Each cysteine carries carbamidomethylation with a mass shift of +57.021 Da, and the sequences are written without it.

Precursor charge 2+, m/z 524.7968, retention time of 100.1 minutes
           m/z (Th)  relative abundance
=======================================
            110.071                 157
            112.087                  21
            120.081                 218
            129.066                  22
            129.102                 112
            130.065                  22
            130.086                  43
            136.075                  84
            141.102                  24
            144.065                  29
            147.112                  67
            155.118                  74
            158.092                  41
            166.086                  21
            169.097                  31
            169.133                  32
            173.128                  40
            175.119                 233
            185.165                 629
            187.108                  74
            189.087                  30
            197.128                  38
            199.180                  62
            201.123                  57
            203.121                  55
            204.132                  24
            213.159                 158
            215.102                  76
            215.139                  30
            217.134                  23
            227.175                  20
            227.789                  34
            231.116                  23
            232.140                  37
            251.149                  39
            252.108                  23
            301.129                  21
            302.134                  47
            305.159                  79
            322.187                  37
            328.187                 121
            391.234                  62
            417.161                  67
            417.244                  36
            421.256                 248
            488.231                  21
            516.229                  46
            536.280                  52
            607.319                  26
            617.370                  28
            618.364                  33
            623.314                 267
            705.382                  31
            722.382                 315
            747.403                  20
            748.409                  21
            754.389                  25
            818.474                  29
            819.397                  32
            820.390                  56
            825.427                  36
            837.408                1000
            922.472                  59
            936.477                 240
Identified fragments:
mz,ion
120.081,imm(F)
129.102,y1-H2O
130.086,y1-NH3
147.112,y1
203.121,a2
231.116,b2
391.234,y3
618.364,y5
705.382,y6
818.474,y7
Proposed peptide: VMISNLPFK
Reliability: strong, 90%
Other possibilities: none
Modified residues: none
Molecular formula: C49H81N11O12S
Monoisotopic mass: 1047.5787 Da
Bonds covered: 5 of 8
Organism: Mus musculus
Neutral mass: 1047.579 Da
Residues whose order the peaks leave open: V1-M2, N5-L6, P7-F8

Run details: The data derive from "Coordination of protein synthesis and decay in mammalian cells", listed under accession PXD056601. Organism of origin: Mus musculus. Protein digestion was performed with trypsin. Acquisition: HCD on Orbitrap Exploris 480.